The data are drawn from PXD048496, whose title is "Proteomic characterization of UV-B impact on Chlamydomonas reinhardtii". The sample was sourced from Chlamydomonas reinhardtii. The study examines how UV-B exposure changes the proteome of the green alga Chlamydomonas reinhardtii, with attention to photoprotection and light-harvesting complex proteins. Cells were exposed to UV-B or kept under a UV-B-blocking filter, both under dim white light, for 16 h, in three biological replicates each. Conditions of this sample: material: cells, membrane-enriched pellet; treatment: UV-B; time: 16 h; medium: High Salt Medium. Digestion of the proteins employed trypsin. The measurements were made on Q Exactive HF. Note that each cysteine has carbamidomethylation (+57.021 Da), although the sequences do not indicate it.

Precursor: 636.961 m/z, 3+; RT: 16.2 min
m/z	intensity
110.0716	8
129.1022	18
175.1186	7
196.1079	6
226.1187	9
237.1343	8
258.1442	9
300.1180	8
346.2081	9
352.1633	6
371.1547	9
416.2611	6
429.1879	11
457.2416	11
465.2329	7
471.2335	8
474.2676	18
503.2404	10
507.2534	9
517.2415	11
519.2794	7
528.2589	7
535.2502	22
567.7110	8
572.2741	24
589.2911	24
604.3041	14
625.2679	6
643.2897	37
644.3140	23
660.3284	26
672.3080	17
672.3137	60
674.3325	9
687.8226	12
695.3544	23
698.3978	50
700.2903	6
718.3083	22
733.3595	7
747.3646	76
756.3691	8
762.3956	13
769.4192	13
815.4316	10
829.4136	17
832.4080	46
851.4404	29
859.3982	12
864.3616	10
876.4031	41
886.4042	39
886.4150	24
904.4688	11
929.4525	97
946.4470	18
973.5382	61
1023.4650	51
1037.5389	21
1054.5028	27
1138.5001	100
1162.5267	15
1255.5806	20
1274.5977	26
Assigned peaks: y3 +AQK at 346.2081; y4 +Q at 474.2676; y5 +D at 589.2911; y6 +A at 660.3284; y7 +S at 747.3646; y8 +E at 876.4031; y9 +F at 1023.4650; y10 +D at 1138.5001; y12²⁺ +HV at 687.8226; b5 at 535.2502; b6 +H at 672.3080; b8 +VD at 886.4042; b9²⁺ +F at 517.2415; b10 +E at 1162.5267; b11²⁺ +S at 625.2679; b13²⁺ +AD at 718.3083; y1-H2O at 129.1022; y2-NH3 at 258.1442; y4-NH3 at 457.2416; y5-NH3 at 572.2741; y9-H2O²⁺ at 503.2404; b2-H2O at 226.1187; a5 at 507.2534; a6 at 644.3140; HV internal at 237.1343; HVD internal at 352.1633; GYAH internal at 429.1879; YAHV internal at 471.2335; Imm-H at 110.0716
Interpretation: [Formyl]-SKGYAHVDFESADQAQK
Reliability: medium
Close rivals: nothing close
Observed mass: 1907.861 Da